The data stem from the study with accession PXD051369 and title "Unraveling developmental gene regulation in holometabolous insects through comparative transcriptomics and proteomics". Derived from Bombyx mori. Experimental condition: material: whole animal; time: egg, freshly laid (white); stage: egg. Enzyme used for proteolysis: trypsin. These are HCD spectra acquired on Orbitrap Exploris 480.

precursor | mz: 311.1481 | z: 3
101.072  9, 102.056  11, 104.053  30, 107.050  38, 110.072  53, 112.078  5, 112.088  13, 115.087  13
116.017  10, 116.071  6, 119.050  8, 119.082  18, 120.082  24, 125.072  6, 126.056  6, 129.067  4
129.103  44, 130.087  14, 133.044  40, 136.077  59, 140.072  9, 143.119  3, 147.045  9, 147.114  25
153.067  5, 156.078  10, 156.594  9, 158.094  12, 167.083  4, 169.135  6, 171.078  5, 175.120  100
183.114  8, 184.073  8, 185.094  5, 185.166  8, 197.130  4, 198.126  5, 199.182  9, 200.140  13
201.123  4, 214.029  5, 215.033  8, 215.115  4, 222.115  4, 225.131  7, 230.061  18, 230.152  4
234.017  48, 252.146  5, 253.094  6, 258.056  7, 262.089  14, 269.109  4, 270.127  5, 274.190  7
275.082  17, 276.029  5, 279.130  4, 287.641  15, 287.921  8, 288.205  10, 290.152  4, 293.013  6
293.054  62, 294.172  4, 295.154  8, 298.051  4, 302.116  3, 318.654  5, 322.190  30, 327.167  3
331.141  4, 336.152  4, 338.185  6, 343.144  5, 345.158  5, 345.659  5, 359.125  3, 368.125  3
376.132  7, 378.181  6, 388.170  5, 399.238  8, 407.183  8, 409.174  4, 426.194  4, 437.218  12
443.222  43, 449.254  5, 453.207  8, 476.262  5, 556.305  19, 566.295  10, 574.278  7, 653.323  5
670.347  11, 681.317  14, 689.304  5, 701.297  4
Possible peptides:
* TC(+57.02)NLMHR (prob. 0.99)
Modifications: carbamidomethylation on C2
Formula: C36H62N14O11S2
Bond coverage: 5 of 6
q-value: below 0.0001
Protein match: Ecdysteroid 22-phosphate (eck, Q0PCR8)
Position in protein: 241-247
Organism: Bombyx mori
Measured neutral mass: 930.422 Da
Order not shown by the fragments: T1-C2
Fragment matches:
104.053 Imm-M
110.072 Imm-H
112.088 Imm-R-NH3
133.044 Imm-C(cam)
156.594 y2^2
158.094 y1-NH3
175.120 y1
222.115 y3^2
262.089 b2
294.172 y2-H2O
295.154 y2-NH3
327.167 y5-NH3^2
376.132 b3
388.170 int(C(+57.02)NL)
407.183 y6-NH3^2
426.194 y3-NH3
443.222 y3
556.305 y4
653.323 y5-NH3
670.347 y5